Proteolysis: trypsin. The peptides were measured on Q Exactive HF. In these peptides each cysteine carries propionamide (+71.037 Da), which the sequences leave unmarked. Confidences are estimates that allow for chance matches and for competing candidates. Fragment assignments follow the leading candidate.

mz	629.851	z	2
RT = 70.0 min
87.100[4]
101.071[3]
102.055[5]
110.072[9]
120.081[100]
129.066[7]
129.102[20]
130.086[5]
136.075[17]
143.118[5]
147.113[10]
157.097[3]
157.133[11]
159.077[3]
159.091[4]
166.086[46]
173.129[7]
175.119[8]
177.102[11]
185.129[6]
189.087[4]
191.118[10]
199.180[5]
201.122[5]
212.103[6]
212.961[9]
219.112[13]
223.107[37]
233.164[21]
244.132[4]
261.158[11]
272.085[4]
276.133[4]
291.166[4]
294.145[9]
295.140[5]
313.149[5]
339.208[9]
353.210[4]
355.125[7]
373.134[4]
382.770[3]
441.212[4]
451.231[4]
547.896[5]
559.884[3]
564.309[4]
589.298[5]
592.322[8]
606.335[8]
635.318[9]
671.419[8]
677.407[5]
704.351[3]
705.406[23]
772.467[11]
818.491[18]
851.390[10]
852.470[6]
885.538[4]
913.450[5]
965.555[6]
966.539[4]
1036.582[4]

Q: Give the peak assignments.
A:
166.086: y1 +F
223.107: y2 +G
294.145: y3 +A
441.212: y4 +F
606.335: b6
705.406: b7 +V
818.491: b8 +I
965.555: b9 +F
1036.582: b10 +A
276.133: y3-H2O
143.118: a2
677.407: a7
101.071: int. GA-CO
129.066: int. GA
157.133: int. AI-CO
185.129: int. AI
191.118: int. FA-CO
219.112: int. FA
233.164: int. IF-CO
261.158: int. IF
110.072: immonium H
120.081: immonium F

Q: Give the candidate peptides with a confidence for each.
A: IGAIHNVIFAGF 99%